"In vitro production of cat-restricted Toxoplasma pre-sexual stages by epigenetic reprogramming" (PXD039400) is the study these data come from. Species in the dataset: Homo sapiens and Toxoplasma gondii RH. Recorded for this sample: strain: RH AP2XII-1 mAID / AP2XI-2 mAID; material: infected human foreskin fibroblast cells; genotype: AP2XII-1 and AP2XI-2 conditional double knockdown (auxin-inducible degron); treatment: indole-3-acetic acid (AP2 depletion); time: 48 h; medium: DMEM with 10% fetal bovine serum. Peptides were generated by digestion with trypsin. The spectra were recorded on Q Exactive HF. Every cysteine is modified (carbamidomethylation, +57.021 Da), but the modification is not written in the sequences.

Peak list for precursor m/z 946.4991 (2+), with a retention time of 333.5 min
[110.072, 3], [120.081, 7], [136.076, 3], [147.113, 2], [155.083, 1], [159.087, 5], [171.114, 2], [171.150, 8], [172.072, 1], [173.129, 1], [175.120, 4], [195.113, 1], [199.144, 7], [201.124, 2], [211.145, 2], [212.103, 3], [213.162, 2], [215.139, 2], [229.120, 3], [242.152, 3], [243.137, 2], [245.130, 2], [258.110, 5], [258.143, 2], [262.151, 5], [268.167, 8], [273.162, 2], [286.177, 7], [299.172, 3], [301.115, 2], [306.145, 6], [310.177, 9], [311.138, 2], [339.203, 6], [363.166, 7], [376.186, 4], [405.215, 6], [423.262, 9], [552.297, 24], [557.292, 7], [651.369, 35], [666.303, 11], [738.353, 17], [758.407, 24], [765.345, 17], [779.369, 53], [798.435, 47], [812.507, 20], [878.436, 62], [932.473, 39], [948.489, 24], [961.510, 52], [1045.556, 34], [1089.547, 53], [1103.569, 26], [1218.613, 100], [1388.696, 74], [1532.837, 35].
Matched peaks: 147.11: y1 +K, 310.18: y2 +Y, 423.26: y3 +L, 552.30: y4 +E, 651.37: y5 +V, 798.44: y6 +F, 961.51: y7 +Y, 1089.55: y8 +Q, 1218.61: y9 +E, 1388.70: y11 +GL, 199.14: b2 +VV, 286.18: b3 +S, 268.17: b3-H2O, 339.20: b4-H2O, 171.15: a2, 171.11: int. GL, 201.12: int. VE-CO, 215.14: int. LE-CO, 229.12: int. VE, 243.14: int. LE, 258.11: int. EQ, 258.14: int. VSA, 306.15: int. SAF, 311.14: int. YF, 363.17: int. SAFG, 376.19: int. FVE, 405.22: int. VSAF, 120.08: F immonium, 136.08: Y immonium
Candidate: VVSAFGLEQYFVELYK
How sure: 99%
Competing matches: none in contention
Elemental formula: C92H134N18O25; Monoisotopic mass: 1890.9768 Da; Precursor error: +3.6 ppm; Explained intensity: 55%; Bond coverage: 12 of 15; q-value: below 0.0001